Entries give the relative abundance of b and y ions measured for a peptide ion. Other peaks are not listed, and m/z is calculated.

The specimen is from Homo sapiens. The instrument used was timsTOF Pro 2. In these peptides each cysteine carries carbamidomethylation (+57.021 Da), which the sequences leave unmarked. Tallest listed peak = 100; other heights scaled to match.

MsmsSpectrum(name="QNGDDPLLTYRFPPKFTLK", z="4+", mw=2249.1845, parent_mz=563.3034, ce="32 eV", peakList=[(254.660,100,"y4^2"),(260.197,97,"y2"),(361.245,65,"y3"),(415.760,66,"y7^2"),(508.313,16,"y4"),(530.184,54,"b5"),(627.237,15,"b6"),(636.408,60,"y5"),(699.401,18,"y11^2"),(733.461,29,"y6"),(740.321,38,"b7"),(755.943,49,"y12^2"),(830.513,63,"y7")])

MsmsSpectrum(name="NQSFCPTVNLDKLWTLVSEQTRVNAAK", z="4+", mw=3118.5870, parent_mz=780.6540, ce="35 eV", peakList=[(243.109,70,"b2"),(330.141,18,"b3"),(403.230,62,"y4"),(444.257,66,"y8^2"),(502.298,29,"y5"),(552.294,45,"y10^2"),(601.828,56,"y11^2"),(658.370,36,"y12^2"),(708.894,38,"y13^2"),(801.934,18,"y14^2"),(835.340,75,"b7"),(858.476,33,"y15^2"),(887.506,16,"y8"),(922.523,100,"y16^2"),(959.480,64,"b16^2"),(980.037,14,"y17^2"),(1009.014,14,"b17^2"),(1093.600,93,"y19^2"),(1103.580,36,"y10"),(1143.134,38,"y20^2"),(1193.658,29,"y21^2"),(1202.649,32,"y11"),(1242.184,52,"y22^2"),(1315.733,60,"y12"),(1322.200,33,"y23^2"),(1416.781,33,"y13")])

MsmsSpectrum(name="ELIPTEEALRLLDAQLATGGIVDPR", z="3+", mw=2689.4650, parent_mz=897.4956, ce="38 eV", peakList=[(243.134,78,"b2"),(272.172,100,"y2"),(356.218,54,"b3"),(387.199,43,"y3"),(407.725,36,"y8^2"),(486.267,37,"y4"),(599.333,10,"y12^2"),(599.351,20,"y5"),(633.359,34,"b11^2"),(656.373,48,"y6"),(683.361,44,"b6"),(713.388,86,"y14^2"),(713.394,99,"y7"),(814.442,65,"y8"),(846.962,24,"b15^2"),(847.981,10,"y16^2"),(883.441,23,"b8"),(885.479,69,"y9"),(903.504,12,"b16^2"),(939.023,63,"b17^2"),(940.042,44,"y18^2"),(998.563,74,"y10"),(1046.568,10,"b20^2"),(1119.608,25,"y21^2"),(1126.621,11,"y11"),(1152.626,10,"b10"),(1152.644,21,"b22^2"),(1168.134,82,"y22^2"),(1197.659,10,"y12"),(1224.677,11,"y23^2"),(1265.710,11,"b11"),(1312.686,25,"y13")])

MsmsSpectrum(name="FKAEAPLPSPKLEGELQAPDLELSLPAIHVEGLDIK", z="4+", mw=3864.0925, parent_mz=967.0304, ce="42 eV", peakList=[(260.197,65,"y2"),(476.250,15,"b4"),(545.329,37,"y5"),(547.287,16,"b5"),(583.832,46,"b11^2"),(596.340,90,"y11^2"),(757.424,19,"b7"),(773.440,15,"y7"),(817.462,40,"y15^2"),(910.499,15,"y8"),(941.509,40,"b9"),(954.017,62,"b18^2"),(980.044,96,"y18^2"),(1002.544,35,"b19^2"),(1023.583,15,"y9"),(1094.620,99,"y10"),(1181.120,100,"b22^2"),(1191.673,38,"y11"),(1237.662,35,"b23^2"),(1281.178,76,"b24^2"),(1350.229,68,"y25^2"),(1408.783,35,"b13")])

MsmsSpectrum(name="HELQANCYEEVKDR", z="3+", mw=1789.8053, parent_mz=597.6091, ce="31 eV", peakList=[(267.109,54,"b2"),(347.169,72,"b6^2"),(380.193,15,"b3"),(418.241,91,"y3"),(427.185,55,"b7^2"),(508.251,63,"b4"),(517.309,71,"y4"),(549.748,68,"y8^2"),(579.289,100,"b5"),(646.352,71,"y5"),(693.331,31,"b6"),(762.859,42,"y12^2"),(775.394,88,"y6"),(938.458,15,"y7"),(1098.488,20,"y8"),(1274.511,38,"b10"),(1283.568,32,"y10")])

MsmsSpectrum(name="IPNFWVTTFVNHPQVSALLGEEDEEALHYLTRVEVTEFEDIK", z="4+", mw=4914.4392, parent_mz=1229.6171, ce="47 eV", peakList=[(325.187,25,"b3"),(375.224,83,"y3"),(472.255,100,"b4"),(651.335,94,"y5"),(658.335,88,"b5"),(757.403,54,"b6")])

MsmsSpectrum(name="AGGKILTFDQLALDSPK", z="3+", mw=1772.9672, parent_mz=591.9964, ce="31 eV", peakList=[(244.166,37,"y2"),(314.182,4,"b4"),(331.198,18,"y3"),(394.737,19,"b8^2"),(427.266,23,"b5"),(446.225,25,"y4"),(452.250,21,"b9^2"),(516.280,24,"b10^2"),(540.350,29,"b6"),(559.309,27,"y5"),(572.822,5,"b11^2"),(630.346,100,"y6"),(641.398,27,"b7"),(743.430,9,"y7"),(788.466,19,"b8"),(823.462,4,"y15^2"),(871.488,5,"y8"),(903.493,60,"b9"),(986.515,10,"y9"),(1031.552,24,"b10"),(1133.584,17,"y10"),(1234.631,9,"y11")])

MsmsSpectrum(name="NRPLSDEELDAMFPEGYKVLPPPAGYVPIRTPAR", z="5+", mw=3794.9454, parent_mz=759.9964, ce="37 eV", peakList=[(271.151,37,"b2"),(405.751,25,"y7^2"),(455.285,11,"y8^2"),(471.220,44,"b8^2"),(481.288,11,"b4"),(536.817,13,"y9^2"),(565.327,58,"y10^2"),(568.320,65,"b5"),(585.275,72,"b10^2"),(620.794,100,"b11^2"),(649.372,26,"y12^2"),(683.347,54,"b6"),(686.314,53,"b12^2"),(697.899,48,"y13^2"),(746.425,14,"y14^2"),(802.967,62,"y15^2"),(812.390,27,"b7"),(852.501,45,"y16^2"),(901.407,33,"b16^2"),(916.549,32,"y17^2"),(941.432,47,"b8"),(1054.516,10,"b9"),(1091.113,45,"y20^2"),(1096.520,26,"b19^2"),(1139.639,61,"y21^2"),(1153.062,23,"b20^2"),(1169.543,47,"b10"),(1213.173,26,"y22^2"),(1240.580,26,"b11"),(1371.621,33,"b12"),(1394.790,43,"y13")])

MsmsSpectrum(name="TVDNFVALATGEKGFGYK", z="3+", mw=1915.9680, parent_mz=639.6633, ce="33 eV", peakList=[(316.150,44,"b3"),(493.751,57,"y9^2"),(514.266,89,"y4"),(529.269,33,"y10^2"),(571.287,14,"y5"),(577.262,44,"b5"),(585.811,100,"y11^2"),(621.330,36,"y12^2"),(670.864,73,"y13^2"),(699.382,30,"y6"),(744.398,60,"y14^2"),(801.420,57,"y15^2"),(858.933,86,"y16^2"),(860.451,14,"b8"),(885.446,67,"y8"),(986.494,54,"y9"),(1057.531,54,"y10"),(1170.615,57,"y11"),(1241.652,31,"y12"),(1340.721,31,"y13")])

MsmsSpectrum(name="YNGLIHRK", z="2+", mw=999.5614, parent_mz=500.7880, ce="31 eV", peakList=[(278.114,51,"b2"),(303.214,37,"y2"),(335.135,59,"b3"),(440.273,100,"y3"),(553.357,89,"y4"),(666.441,32,"y5"),(723.462,69,"y6"),(837.505,37,"y7")])

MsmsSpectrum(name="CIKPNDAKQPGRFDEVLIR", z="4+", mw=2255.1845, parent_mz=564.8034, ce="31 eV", peakList=[(274.122,27,"b2"),(364.673,12,"b6^2"),(402.217,4,"b3"),(500.355,20,"y4"),(601.338,100,"y10^2"),(629.398,5,"y5"),(665.367,35,"y11^2"),(683.356,22,"b12^2"),(728.340,14,"b6"),(729.415,4,"y12^2"),(744.425,11,"y6"),(764.933,21,"y13^2"),(891.493,10,"y7"),(927.995,20,"y16^2"),(1201.669,5,"y10")])

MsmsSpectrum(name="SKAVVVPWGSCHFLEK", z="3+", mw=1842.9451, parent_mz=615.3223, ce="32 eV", peakList=[(287.171,20,"b3"),(386.240,20,"b4"),(417.202,33,"y6^2"),(536.308,25,"y4"),(582.269,100,"y9^2"),(584.377,25,"b6"),(630.795,42,"y10^2"),(673.367,61,"y5"),(680.329,20,"y11^2"),(681.429,20,"b7"),(833.397,35,"y6"),(920.429,27,"y7"),(977.451,25,"y8"),(1163.530,56,"y9"),(1260.583,39,"y10")])

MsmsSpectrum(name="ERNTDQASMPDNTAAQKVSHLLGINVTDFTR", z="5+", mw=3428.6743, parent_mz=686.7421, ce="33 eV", peakList=[(286.151,10,"b2"),(372.667,50,"b6^2"),(400.194,50,"b3"),(423.235,22,"y3"),(451.702,46,"b8^2"),(501.242,25,"b4"),(538.262,53,"y4"),(616.269,68,"b5"),(624.851,47,"y11^2"),(639.310,62,"y5"),(693.380,81,"y12^2"),(736.896,54,"y13^2"),(738.378,10,"y6"),(744.327,74,"b6"),(815.364,40,"b7"),(852.421,52,"y7"),(902.396,46,"b8"),(950.026,100,"y17^2"),(965.505,23,"y8"),(985.545,12,"y18^2"),(1022.527,43,"y9"),(1033.437,24,"b9"),(1036.068,22,"y19^2"),(1093.090,10,"y20^2"),(1135.611,10,"y10"),(1150.603,46,"y21^2"),(1199.130,59,"y22^2"),(1248.695,28,"y11"),(1571.854,24,"y14")])